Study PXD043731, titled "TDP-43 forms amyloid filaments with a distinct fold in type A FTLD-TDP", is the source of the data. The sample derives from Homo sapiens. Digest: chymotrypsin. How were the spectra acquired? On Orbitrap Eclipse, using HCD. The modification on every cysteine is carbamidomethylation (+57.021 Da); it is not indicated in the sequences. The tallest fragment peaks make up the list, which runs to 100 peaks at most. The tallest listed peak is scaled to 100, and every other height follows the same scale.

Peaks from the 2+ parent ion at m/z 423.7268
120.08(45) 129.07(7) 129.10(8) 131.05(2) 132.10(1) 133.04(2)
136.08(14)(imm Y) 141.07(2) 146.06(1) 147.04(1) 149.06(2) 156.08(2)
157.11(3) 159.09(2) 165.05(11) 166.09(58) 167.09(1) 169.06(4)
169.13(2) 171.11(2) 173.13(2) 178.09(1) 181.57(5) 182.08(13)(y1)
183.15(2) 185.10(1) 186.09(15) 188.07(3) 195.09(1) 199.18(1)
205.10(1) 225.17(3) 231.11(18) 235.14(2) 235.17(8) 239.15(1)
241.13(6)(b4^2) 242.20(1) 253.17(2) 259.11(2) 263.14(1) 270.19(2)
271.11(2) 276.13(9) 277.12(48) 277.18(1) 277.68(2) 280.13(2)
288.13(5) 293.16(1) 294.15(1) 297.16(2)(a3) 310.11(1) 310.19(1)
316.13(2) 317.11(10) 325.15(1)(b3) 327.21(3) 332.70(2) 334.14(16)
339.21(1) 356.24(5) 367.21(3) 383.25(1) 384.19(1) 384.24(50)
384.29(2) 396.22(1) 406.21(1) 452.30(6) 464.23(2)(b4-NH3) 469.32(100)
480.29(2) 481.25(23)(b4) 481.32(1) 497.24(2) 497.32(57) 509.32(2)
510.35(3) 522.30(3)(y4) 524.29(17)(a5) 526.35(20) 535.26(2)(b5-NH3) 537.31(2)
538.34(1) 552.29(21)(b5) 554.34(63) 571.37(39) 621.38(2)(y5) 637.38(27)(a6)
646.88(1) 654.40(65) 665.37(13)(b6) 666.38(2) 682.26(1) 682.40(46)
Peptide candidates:
  (pyro)-QNVRALY | 0.90
Modified residues: cyclisation to pyroglutamate on the N-terminus | Molecular formula: C38H59N11O11 | Monoisotopic mass: 845.4396 Da | Precursor mass error: -0.6 ppm | Share of listed intensity explained: 15% | Bond coverage: 5 of 6 | Protein's organism: Homo sapiens | Measured neutral mass: 845.439 Da | Residues whose order the peaks leave open: Q1-N2